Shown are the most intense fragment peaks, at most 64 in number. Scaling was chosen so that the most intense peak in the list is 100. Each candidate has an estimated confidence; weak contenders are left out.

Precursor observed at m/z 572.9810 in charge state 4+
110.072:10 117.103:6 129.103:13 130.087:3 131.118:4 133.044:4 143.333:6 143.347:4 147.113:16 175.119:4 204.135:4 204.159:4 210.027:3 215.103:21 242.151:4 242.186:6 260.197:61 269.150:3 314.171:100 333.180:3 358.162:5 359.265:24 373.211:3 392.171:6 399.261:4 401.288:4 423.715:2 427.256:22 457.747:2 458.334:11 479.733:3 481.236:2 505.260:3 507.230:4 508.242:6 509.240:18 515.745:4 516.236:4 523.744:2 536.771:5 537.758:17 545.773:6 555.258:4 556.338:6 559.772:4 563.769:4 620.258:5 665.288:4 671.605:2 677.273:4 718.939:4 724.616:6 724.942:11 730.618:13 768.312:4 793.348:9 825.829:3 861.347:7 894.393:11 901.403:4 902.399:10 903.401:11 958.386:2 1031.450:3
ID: VC[Carbamidomethyl]NGHADEC[Carbamidomethyl]NTHTGAC[Carbamidomethyl]LGC[Carbamidomethyl]R [0.99]
Modified residues: carbamidomethylation on C2, carbamidomethylation on C9, carbamidomethylation on C16 and carbamidomethylation on C19
Molecular formula: C86H137N33O33S4
Monoisotopic mass: 2287.8939 Da
Intensity explained: 18%
Backbone bonds with an ion: 14 of 19
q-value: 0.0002
Peptide ends: one end was not made by the enzyme
Residues the ladder does not order: E8-T11, G14-A15, G18-C19
Assigned peaks: y19+++ (730.618), y8 (894.393), H immonium (110.072), y7 (793.348), y15++ (861.347), y3 (392.171), y16+++ (620.258), y9++ (516.236), y1 (175.119), y9-H2O++ (507.230), y13++ (768.312), C(cam) immonium (133.044), y18+++ (677.273), y5 (665.288), y14++ (825.829), y4 (505.260), y9 (1031.450), y17++ (958.386)

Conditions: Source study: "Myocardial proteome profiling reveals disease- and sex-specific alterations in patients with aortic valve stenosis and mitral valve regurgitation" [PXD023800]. Origin (species): Homo sapiens. Left ventricular myocardial biopsies from patients with aortic valve stenosis, mitral valve regurgitation and healthy donor hearts were profiled by label-free proteomics to find disease- and sex-specific protein changes. Individual samples were measured on an Orbitrap Fusion, and a pooled reference peptide mix from all groups was measured on a Q Exactive HF-X. Recorded for this sample: run type: pooled QC; method: Q Exactive HF-X, label-free data-dependent acquisition, unfractionated. The sample was digested using trypsin. Fragmentation mode: HCD.